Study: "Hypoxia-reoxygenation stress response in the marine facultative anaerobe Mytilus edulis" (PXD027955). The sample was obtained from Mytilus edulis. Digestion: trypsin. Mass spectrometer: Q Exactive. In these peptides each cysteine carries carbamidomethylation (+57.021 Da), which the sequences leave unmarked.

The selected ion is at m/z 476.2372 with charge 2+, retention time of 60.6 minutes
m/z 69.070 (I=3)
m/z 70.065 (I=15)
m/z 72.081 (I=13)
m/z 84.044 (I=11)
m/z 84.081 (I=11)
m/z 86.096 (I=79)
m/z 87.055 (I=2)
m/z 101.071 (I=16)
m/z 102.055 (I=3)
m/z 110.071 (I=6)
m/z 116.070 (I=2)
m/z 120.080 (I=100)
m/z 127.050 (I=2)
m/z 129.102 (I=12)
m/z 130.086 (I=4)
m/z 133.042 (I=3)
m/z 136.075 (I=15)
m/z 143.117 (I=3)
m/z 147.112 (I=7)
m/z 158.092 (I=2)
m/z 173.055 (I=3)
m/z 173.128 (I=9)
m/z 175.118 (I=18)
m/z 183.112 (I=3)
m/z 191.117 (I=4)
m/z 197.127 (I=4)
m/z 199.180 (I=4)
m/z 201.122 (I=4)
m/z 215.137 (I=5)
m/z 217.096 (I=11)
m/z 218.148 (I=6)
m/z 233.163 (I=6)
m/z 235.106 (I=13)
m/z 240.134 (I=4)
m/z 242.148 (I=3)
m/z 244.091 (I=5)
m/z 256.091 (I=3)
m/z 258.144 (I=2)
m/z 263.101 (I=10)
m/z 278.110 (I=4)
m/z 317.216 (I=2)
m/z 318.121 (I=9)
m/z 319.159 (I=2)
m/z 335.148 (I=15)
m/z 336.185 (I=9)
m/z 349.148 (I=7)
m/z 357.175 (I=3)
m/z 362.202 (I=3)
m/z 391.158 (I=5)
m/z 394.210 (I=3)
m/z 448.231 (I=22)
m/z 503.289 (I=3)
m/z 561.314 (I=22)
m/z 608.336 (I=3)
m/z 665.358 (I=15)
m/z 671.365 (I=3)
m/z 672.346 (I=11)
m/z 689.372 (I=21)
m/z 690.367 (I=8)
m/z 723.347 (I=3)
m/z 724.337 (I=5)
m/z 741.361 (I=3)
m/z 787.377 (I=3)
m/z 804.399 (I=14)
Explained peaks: y1 at 175.12, y2 at 335.15, y3 at 448.23, y4 at 561.31, y5 at 689.37, y6 at 804.40, b2 at 263.10, b3 at 391.16, y1-17 at 158.09, y2-17 at 318.12, y5-17 at 672.35, y6-17 at 787.38, a2 at 235.11, int(QL) at 242.15, int(DQ) at 244.09, int(DQL) at 357.18, imm Q-17 at 84.04, imm L/I at 86.10, imm Q at 101.07, imm F at 120.08, imm C(cam) at 133.04
Match: FDQLICR
Certainty: confident
Molecular formula: C41H66N12O12S | Error: -4.8 ppm | Matched intensity: 62% | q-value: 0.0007 | From protein: GPR158/179 extracellular domain-containing protein (MEDL_55765, A0A8S3UBG0) | Protein's organism: Mytilus edulis | Precursor neutral mass: 950.460 Da